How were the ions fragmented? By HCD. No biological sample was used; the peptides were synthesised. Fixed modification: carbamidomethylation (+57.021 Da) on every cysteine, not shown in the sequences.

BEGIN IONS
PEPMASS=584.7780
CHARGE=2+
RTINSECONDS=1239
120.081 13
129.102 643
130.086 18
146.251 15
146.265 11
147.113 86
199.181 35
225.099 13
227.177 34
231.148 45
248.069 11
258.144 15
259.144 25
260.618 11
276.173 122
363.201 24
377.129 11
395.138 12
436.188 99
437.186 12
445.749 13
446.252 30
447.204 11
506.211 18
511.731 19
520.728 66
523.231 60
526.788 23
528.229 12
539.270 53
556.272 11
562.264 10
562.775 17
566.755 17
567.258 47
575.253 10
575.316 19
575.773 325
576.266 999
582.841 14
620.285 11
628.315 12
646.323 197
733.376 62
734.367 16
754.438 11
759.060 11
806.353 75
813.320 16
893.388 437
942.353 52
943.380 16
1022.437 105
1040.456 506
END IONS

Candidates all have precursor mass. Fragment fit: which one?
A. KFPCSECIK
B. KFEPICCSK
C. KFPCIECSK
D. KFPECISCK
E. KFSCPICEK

E fits best. Looking at matched b and y ions, we get 9 for A, 8 for B, 8 for C, 8 for D and 15 for E.

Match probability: 99%
Identified fragments: y1+ at 147.11, y3+ at 436.19, y5+ at 646.32, y6+ at 806.35, y8+ at 1040.46, y8++ at 520.73, b2+ at 276.17, b3+ at 363.20, b4+ at 523.23, b5+ at 620.29, b6+ at 733.38, b7+ at 893.39, b7++ at 447.20, b8+ at 1022.44, b8++ at 511.73, y1-H2O+ at 129.10, y1-NH3+ at 130.09, y2-H2O+ at 258.14, y5-H2O+ at 628.32, b2-NH3+ at 259.14, b4-NH3+ at 506.21, parent-H2O++ at 575.77, parent-NH3++ at 576.27, internal-SC at 248.07, internal-FSC-H2O at 377.13, internal-FSC at 395.14, imm. F at 120.08